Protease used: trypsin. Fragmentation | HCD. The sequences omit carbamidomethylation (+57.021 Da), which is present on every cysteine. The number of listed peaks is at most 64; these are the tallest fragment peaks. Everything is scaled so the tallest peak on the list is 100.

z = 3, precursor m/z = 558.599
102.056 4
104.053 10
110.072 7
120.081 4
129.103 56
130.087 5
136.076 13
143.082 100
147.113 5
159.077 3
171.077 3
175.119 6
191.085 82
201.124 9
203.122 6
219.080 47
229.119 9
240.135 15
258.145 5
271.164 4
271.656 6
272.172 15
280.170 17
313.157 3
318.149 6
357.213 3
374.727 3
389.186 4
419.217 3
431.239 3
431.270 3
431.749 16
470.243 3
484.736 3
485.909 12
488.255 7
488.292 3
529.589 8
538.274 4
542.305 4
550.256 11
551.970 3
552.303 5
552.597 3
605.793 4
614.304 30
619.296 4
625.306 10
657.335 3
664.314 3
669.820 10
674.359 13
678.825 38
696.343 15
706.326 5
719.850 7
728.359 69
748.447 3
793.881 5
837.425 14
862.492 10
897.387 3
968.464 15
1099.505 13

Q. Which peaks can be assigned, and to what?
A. 102.056 immonium E; 104.053 immonium M; 129.103 y1-H2O+; 130.087 y1-NH3+; 136.076 immonium Y; 147.113 y1+; 191.085 a2+; 201.124 int VE-CO; 219.080 b2+; 229.119 int VE; 258.145 y2-NH3+; 271.656 y4-NH3++; 280.170 y4++; 318.149 b3+; 357.213 int VEK; 389.186 int EKM; 419.217 y6++; 431.270 y3+; 484.736 y7++; 485.909 y11+++; 488.255 int MVEK; 529.589 y12+++; 542.305 y4-NH3+; 550.256 y8++; 552.597 parent-H2O+++; 605.793 y9-NH3++; 614.304 y9++; 657.335 y5-NH3+; 669.820 y10-H2O++; 674.359 y5+; 678.825 y10++; 706.326 b6+; 719.850 y11-NH3++; 728.359 y11++; 793.881 y12++; 837.425 y6+; 968.464 y7+; 1099.505 y8+

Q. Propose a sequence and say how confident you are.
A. SMVEKMMYDQRQK (confident)